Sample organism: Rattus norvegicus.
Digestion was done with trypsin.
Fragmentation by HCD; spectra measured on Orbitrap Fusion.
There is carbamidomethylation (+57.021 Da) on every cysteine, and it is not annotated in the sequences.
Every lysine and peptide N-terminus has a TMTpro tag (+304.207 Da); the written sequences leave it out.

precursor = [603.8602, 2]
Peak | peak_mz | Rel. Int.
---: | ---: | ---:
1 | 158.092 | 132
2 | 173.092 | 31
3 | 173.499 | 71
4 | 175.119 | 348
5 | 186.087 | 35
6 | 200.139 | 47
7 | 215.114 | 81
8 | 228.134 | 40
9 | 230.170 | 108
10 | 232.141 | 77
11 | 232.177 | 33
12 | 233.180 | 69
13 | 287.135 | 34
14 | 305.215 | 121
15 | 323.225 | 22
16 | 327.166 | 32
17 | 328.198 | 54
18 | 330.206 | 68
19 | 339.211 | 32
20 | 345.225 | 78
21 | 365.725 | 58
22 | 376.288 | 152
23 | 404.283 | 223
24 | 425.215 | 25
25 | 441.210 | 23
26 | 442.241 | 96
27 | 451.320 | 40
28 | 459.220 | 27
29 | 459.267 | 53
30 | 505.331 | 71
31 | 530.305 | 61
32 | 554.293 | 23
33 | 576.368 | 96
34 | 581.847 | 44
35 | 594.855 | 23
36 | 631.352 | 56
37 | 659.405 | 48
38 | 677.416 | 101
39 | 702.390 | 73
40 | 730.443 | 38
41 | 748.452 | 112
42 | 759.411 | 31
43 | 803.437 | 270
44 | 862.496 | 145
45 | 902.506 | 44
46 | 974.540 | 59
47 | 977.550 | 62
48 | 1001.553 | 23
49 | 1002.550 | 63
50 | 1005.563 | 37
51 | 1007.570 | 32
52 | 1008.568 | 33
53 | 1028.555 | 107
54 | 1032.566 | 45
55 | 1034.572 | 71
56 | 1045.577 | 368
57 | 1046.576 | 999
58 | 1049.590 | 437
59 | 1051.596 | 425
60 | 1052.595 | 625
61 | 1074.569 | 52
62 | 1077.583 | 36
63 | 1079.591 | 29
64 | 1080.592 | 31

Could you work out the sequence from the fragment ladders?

Precursor at m/z 603.8602 and 2+, hence neutral mass 1205.706 Da.

y series, C-terminal residue first, counted from water plus a proton (19.018):
y1 175.119: +156.101 = R
y2 232.141: +57.022 = G
y3 345.225: +113.084 = L/I
y4 459.267: +114.042 = N
y5 530.305: +71.038 = A
y6 631.352: +101.047 = T
y7 702.390: +71.038 = A
y8 803.437: +101.047 = T
Mass difference, last y ion to MH+: 403.28 = V with the terminal +304.21

b ladder, starting at 1.007 for a proton, read from the N-terminus:
b1 404.283: +403.276 = V with the terminal +304.21
b2 505.331: +101.048 = T
b3 576.368: +71.037 = A
b4 677.416: +101.048 = T
b5 748.452: +71.036 = A
b6 862.496: +114.044 = N
What is left from the last b ion to MH+ less water: 326.21 = an unresolved gap

With a calculated mass of 1205.705 Da, VTATANLGR is the matched peptide. The steps do not tell L from I, so the letters chosen there are not shown by the ladders.

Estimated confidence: near certain, 99%
Peak labels: y1+ at 175.119; y2+ at 232.141; y3+ at 345.225; y4+ at 459.267; y5+ at 530.305; y6+ at 631.352; y7+ at 702.390; y8+ at 803.437; b1+ at 404.283; b2+ at 505.331; b3+ at 576.368; b4+ at 677.416; b5+ at 748.452; b6+ at 862.496; y1-NH3+ at 158.092; y2-NH3+ at 215.114; y3-NH3+ at 328.198; y4-NH3+ at 442.241; b4-H2O+ at 659.405; b5-H2O+ at 730.443; a1+ at 376.288; p-H2O++ at 594.855; TAN internal at 287.135; cleaved tag at 305.215